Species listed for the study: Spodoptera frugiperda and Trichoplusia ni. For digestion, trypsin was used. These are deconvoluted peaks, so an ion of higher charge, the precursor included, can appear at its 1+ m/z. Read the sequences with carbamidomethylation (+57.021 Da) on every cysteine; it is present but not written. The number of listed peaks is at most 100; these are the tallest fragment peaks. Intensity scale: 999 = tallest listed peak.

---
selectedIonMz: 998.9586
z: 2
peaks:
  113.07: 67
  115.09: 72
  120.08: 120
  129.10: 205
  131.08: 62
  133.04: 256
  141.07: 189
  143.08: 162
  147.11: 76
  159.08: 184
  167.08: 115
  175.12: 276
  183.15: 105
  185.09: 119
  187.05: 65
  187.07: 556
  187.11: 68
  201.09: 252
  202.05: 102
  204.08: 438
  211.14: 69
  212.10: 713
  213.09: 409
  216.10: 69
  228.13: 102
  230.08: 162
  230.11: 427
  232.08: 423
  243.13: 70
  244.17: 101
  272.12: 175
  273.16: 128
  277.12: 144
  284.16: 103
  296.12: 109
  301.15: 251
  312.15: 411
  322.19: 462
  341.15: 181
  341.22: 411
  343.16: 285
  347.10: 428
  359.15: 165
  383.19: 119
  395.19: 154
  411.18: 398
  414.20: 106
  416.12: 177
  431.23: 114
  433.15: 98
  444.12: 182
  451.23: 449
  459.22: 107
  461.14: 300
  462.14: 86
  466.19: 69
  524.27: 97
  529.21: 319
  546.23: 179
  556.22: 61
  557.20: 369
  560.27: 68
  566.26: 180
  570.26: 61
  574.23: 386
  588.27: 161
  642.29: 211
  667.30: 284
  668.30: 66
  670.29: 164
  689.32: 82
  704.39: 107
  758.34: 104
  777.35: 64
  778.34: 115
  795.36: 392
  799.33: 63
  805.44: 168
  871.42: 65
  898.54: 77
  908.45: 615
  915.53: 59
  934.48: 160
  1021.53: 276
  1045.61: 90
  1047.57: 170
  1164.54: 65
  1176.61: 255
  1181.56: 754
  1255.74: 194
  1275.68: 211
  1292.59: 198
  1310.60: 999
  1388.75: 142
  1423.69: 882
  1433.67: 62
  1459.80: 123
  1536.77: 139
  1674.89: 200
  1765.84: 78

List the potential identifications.
CADNLLECILQTDEFR - near certain

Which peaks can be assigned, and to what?
  120.08 imm(F)
  133.04 a1
  159.08 internal AD-CO
  175.12 y1
  187.07 internal AD
  204.08 a2
  212.10 internal QT-H2O
  228.13 internal NL
  230.08 internal DN
  230.11 internal QT
  232.08 b2
  243.13 internal LE
  277.12 internal EF
  322.19 y2
  341.22 internal NLL
  343.16 internal DNL
  347.10 b3
  414.20 internal ADNL
  433.15 a4
  444.12 b4-NH3
  451.23 y3
  461.14 b4
  546.23 a5
  556.22 b5-H2O
  557.20 b5-NH3
  566.26 y4
  574.23 b5
  667.30 y5
  670.29 b6-NH3
  777.35 y6-H2O
  778.34 y6-NH3
  795.36 y6
  799.33 b7-NH3
  908.45 y7
  1021.53 y8
  1164.54 y9-NH3
  1181.56 y9
  1292.59 y10-H2O
  1310.60 y10
  1423.69 y11
  1536.77 y12
  1765.84 y14

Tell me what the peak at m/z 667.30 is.
Ion y5 is the peak at m/z 667.30: the last 5 residues (TDEFR), charge 1+.

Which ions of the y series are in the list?
y1, y2, y3, y4, y5, y6, y7, y8, y9, y10, y11, y12 and y14.

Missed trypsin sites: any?
No missed sites.